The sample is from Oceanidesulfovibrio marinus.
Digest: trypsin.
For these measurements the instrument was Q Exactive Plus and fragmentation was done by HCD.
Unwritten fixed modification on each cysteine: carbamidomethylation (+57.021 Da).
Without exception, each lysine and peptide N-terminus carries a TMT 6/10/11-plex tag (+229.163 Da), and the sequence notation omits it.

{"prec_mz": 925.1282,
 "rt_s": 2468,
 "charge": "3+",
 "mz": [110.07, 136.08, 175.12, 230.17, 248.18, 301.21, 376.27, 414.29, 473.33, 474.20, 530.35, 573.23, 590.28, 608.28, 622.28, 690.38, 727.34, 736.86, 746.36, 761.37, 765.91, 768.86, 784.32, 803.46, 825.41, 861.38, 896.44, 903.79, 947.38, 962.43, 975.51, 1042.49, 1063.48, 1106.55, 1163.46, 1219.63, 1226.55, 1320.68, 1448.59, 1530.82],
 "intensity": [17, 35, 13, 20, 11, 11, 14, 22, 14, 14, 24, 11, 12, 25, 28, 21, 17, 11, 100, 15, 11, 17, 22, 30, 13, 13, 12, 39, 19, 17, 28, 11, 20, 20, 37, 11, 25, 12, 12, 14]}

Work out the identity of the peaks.
376.27 y1 +K, 473.33 y2 +P, 530.35 y3 +G, 690.38 y4 +C, 803.46 y5 +L, 975.51 y7 +GD, 1106.55 y8 +M, 1219.63 y9 +I, 1320.68 y10 +T, 1530.82 y12 +PL, 765.91 y12^2+, 622.28 b8^2+, 727.34 b10^2+ +PL, 1042.49 b16^2+, 768.86 b11-18^2+, 825.41 b12-18^2+, 903.79 precursor-64^3+, 110.07 imm(H), 230.17 tag ion

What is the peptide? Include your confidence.
EVEQEM[Oxidation]DHPLTIMGDLCGPK (prob. 99%)

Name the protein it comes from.
Pyruvate kinase (pyk, A0A6P1ZEY1), residues 51 to 70.